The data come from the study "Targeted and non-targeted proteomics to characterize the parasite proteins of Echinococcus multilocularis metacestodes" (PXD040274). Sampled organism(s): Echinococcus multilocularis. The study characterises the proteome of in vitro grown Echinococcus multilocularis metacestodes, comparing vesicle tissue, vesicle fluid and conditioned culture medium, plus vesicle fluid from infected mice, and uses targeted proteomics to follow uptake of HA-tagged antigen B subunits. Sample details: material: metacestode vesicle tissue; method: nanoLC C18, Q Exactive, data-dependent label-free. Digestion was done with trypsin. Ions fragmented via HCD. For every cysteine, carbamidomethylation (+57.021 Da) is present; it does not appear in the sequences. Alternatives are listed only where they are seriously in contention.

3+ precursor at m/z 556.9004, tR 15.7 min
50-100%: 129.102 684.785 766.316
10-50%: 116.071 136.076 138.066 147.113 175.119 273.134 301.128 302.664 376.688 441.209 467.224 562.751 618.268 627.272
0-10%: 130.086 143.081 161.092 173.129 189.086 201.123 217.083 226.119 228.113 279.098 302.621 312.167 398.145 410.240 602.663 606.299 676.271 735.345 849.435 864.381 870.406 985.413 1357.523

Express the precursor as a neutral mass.
1667.679 Da [(m/z − 1.00728) × 3].

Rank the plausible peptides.
HYDENEEERYER - very high, 99%

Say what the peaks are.
136.076 is Imm-Y, 175.119 is y1, 273.134 is a2, 279.098 is int YD, 301.128 is b2, 312.167 is y4(2+), 376.688 is y5(2+), 398.145 is b3-H2O, 441.209 is y6(2+), 467.224 is y3, 562.751 is y8(2+), 606.299 is y4-NH3, 618.268 is y9-H2O(2+), 627.272 is y9(2+), 676.271 is y10-NH3(2+), 684.785 is y10(2+), 735.345 is y5-NH3, 766.316 is y11(2+), 864.381 is y6-NH3

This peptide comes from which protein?
Splicing factor U2AF subunit (A0A068Y9C9), residues 52 to 63.

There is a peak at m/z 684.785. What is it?
The ion observed at m/z 684.785 is y10(2+). It represents the last 10 residues (DENEEERYER), charge 2+.

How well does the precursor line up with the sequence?
The calculated m/z equals 556.9010; accordingly, the error equals -1.1 ppm.

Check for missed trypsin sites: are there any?
Missed cleavage count: 1; located after R9.